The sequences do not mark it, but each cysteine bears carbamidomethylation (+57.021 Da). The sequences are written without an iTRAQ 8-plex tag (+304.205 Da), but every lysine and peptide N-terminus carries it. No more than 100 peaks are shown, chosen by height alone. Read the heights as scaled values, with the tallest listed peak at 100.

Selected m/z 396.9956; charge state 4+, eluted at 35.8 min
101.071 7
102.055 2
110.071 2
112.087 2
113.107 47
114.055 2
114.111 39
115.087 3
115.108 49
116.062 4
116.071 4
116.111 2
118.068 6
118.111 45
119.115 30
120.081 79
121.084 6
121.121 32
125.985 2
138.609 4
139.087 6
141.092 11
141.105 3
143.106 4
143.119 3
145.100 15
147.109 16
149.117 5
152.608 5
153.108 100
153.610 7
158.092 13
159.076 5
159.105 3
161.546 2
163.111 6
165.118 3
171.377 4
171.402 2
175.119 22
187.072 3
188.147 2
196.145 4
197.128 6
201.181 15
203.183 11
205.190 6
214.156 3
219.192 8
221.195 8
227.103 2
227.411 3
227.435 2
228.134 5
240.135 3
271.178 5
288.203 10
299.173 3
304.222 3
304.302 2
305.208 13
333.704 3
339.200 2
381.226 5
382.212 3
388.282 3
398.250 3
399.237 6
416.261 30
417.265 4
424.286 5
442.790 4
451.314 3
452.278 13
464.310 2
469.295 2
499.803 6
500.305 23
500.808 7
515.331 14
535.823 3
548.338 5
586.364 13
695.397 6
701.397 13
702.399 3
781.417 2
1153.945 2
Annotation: 175.119: y1 +R | 288.203: y2 +L | 416.261: y3 +Q | 515.331: y4 +V | 586.364: y5 +A | 701.397: y6 +D | 452.278: b1 +F | 442.790: b2++ +K | 500.305: b3++ +D | 535.823: b4++ +A | 158.092: y1-NH3 | 271.178: y2-NH3 | 398.250: y3-H2O | 399.237: y3-NH3 | 424.286: a1 | 299.173: internal AVQ | 101.071: imm Q | 112.087: imm R-NH3 | 113.107: reporter ion | 114.111: reporter ion | 115.108: reporter ion | 116.111: reporter ion | 118.111: reporter ion | 119.115: reporter ion | 121.121: reporter ion | 417.265: y3 13C | 500.808: b3++ 13C | 702.399: y6 13C
Possible identities:
1. FKDAVQLR, 0.99
PTMs: only the fixed ones; Elemental formula: C58[13C]14H121N19[15N]2O18; Intensity explained: 50%; Cleavages seen: 7 of 7; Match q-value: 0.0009; Taxon: Capra hircus; Neutral mass: 1583.953 Da; Residues the ladder does not order: none

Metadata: Organism: Capra hircus. The sample: strain: Anhui white goat; material: ovary; itraq mix: prepubertal and pubertal ovaries. For digestion, trypsin was used. Instrument = Q Exactive HF.